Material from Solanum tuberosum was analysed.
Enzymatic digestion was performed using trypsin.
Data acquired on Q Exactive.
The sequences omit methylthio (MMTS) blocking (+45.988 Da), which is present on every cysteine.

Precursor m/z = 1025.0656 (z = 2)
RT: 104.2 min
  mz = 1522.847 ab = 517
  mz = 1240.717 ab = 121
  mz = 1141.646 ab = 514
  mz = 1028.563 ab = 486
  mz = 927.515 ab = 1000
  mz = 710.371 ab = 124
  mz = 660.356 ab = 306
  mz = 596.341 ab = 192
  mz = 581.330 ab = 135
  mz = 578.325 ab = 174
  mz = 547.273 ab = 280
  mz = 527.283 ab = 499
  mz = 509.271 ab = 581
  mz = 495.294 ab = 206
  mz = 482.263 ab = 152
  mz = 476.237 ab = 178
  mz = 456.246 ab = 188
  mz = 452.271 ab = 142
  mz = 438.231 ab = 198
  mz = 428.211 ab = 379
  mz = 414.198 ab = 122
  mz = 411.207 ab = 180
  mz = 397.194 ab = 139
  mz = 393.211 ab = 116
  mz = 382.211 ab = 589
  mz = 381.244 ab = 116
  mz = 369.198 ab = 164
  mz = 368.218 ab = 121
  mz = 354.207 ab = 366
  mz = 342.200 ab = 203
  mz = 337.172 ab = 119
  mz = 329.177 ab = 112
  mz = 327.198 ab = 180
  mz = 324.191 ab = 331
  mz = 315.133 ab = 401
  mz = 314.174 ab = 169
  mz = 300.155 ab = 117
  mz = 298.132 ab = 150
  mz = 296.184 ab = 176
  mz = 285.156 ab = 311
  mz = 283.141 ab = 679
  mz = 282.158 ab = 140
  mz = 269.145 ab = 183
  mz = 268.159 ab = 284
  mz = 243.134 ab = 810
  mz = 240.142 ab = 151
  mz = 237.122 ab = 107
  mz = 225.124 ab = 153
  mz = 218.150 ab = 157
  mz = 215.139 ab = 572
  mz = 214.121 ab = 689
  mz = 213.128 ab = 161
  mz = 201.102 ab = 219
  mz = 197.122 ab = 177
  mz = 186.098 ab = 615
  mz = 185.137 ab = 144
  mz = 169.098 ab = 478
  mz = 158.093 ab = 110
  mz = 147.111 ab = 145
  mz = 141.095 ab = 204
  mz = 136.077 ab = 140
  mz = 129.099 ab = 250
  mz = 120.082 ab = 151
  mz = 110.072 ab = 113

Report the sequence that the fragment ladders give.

The precursor sits at m/z 1025.0656 with charge 2+, so the neutral mass is 2048.117 Da.

The y series is read from the C-terminus and starts from water plus a proton (19.018):
y1 147.111: +128.093 = K
y2 218.150: +71.039 = A
y4 476.237: +258.087 = a mass that would fit E + E
y5 547.273: +71.036 = A
y6 660.356: +113.083 = L/I
y? 927.515: +267.159 = a stretch that the mass alone does not identify
y? 1028.563: +101.048 = T
y? 1141.646: +113.083 = L/I
y? 1240.717: +99.071 = V
y? 1522.847: +282.130 = a stretch that the mass alone does not identify
Intact peptide (MH+) less the final y ion: 526.28 = a stretch that the mass alone does not identify

The b ladder begins at 1.007 (a proton) and is read from the N-terminus:
b2 243.134: +242.127 = a gap, perhaps E + L/I, or K + N
b3 342.200: +99.066 = V
b4 456.246: +114.046 = N
b5 527.283: +71.037 = A

These steps get as far as <gap 242.127>VNA<gap 282.130>VLT<gap 267.159>LA<gap 258.087>AK, leaving the gaps open. Leu and Ile weigh the same, so both are written L.

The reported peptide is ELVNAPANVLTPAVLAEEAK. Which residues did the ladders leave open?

EL weighs 242.127, for the gap of 242.127.
PAN weighs 282.133, for the gap of 282.130.
PAV weighs 267.158, for the gap of 267.159.
EE weighs 258.085, for the gap of 258.087.
Its calculated mass is 2048.115 Da, and the precursor gives 2048.117.

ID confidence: near certain, 99%
Annotation:
  147.111 y1
  169.098 internal-AP
  215.139 a2
  218.150 y2
  225.124 b2-H2O
  243.134 b2
  283.141 internal-NAP
  285.156 internal-VNA
  324.191 b3-H2O
  342.200 b3
  382.211 internal-VNAP
  438.231 b4-H2O
  456.246 b4
  476.237 y4
  495.294 internal-PANVL
  509.271 b5-H2O
  527.283 b5
  547.273 y5
  581.330 internal-PAVLAE
  596.341 internal-PANVLT
  660.356 y6
  927.515 y9
  1028.563 y10
  1141.646 y11
  1240.717 y12
  1522.847 y15